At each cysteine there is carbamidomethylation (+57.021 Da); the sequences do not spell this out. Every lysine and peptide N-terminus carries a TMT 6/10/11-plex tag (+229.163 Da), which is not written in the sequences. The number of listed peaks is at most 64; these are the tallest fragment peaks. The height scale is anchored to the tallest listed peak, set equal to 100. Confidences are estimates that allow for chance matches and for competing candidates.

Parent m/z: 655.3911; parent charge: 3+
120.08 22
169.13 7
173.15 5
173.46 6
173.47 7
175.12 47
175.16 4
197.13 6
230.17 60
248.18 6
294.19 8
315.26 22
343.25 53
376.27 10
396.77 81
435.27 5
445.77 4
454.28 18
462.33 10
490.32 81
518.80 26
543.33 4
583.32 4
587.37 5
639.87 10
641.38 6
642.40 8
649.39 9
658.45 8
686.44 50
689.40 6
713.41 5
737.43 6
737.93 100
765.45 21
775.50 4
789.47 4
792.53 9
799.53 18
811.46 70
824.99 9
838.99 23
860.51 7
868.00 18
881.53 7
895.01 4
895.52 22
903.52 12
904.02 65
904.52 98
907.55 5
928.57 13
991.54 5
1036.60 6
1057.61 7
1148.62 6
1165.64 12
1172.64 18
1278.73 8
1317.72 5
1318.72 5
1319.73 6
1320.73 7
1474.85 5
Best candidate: LFPVIEEDKFLR
P(correct): 99%
PTMs: only the fixed ones; Formula: C88[13C]8H152N18[15N]2O23; Theoretical neutral mass: 1963.1548 Da; Matched intensity: 73%; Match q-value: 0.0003; Protein's organism: Chaetomium thermophilum
Explained peaks: F immonium at 120.08; internal PV-CO at 169.13; y1+ at 175.12; internal PV at 197.13; whole tag at 230.17; a1+ at 315.26; b1+ at 343.25; y4++ at 396.77; y3+ at 435.27; y5-NH3++ at 445.77; y5++ at 454.28; a2+ at 462.33; b2+ at 490.32; y6++ at 518.80; y7++ at 583.32; b3+ at 587.37; y8++ at 639.87; prec-H2O+++ at 649.39; a4+ at 658.45; b4+ at 686.44; y9++ at 689.40; y10++ at 737.93; b9++ at 765.45; y4-NH3+ at 775.50; y4+ at 792.53; b5+ at 799.53; y11++ at 811.46; b10++ at 838.99; b11++ at 895.52; y5+ at 907.55; b6+ at 928.57; y6+ at 1036.60; b7+ at 1057.61; y7-NH3+ at 1148.62; y7+ at 1165.64; b8+ at 1172.64; y8+ at 1278.73; y10+ at 1474.85

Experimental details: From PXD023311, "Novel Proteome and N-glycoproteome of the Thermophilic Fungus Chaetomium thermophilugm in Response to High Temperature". The sample under study is from Thermochaetoides thermophila. Sample details: strain: CGMCC 3.17990; material: mycelium; medium: CCM medium; time: 3 days growth; temperature: 30, 50 and 55 °C mixed in one TMT set; fraction: 12. The protein sample was treated with trypsin for digestion. Fragmentation was carried out by HCD, with Q Exactive Plus as the instrument.